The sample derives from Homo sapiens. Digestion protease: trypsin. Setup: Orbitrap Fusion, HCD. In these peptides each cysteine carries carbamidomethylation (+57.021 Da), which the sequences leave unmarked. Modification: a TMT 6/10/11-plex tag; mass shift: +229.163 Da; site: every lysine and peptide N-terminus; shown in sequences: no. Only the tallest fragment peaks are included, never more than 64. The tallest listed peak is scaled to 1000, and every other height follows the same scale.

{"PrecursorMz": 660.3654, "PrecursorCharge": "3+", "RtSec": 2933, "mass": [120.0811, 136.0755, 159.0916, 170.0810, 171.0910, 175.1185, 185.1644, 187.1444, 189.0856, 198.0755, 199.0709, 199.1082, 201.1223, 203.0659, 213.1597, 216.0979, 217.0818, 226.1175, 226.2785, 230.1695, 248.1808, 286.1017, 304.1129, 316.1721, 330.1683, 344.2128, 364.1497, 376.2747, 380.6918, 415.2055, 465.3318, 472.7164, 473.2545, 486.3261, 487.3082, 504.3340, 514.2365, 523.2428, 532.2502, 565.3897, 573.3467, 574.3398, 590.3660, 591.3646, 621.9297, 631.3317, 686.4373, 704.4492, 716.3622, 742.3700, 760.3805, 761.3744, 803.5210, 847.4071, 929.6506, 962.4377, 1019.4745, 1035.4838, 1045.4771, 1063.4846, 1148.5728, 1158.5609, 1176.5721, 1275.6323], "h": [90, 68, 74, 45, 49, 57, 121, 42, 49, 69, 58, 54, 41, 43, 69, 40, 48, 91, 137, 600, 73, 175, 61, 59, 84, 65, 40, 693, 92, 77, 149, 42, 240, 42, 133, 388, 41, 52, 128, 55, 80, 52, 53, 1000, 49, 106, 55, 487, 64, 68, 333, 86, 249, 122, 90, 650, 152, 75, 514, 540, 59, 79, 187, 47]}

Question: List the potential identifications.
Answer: NEWTSDTIVLSQK
Assignment confidence: 99%
Next best: none in contention

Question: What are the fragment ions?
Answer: 376.2747 (y1), 504.3340 (y2), 591.3646 (y3), 704.4492 (y4), 803.5210 (y5), 344.2128 (b1), 473.2545 (b2), 760.3805 (b4), 847.4071 (b5), 962.4377 (b6), 1063.4846 (b7), 1176.5721 (b8), 1275.6323 (b9), 486.3261 (y2-H2O), 487.3082 (y2-NH3), 574.3398 (y3-NH3), 686.4373 (y4-H2O), 742.3700 (b4-H2O), 1045.4771 (b7-H2O), 1158.5609 (b8-H2O), 631.3317 (a3), 1148.5728 (a8), 185.1644 (internal IV-CO), 189.0856 (internal TS), 199.0709 (internal DT-H2O), 201.1223 (internal LS), 203.0659 (internal SD), 213.1597 (internal IV), 216.0979 (internal SQ), 217.0818 (internal DT), 286.1017 (internal TSD-H2O), 304.1129 (internal TSD), 159.0916 (immonium W), 230.1695 (whole tag)

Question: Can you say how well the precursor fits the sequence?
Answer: The m/z should be 660.3665 in theory, so the error is -1.7 ppm.

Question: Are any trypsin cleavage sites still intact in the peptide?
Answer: Missed cleavages: none.

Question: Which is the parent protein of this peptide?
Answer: Contactin-associated protein-like 3B (CNTNAP3B, Q96NU0), residues 744 to 756 (not unique: other genes encoding it, 1).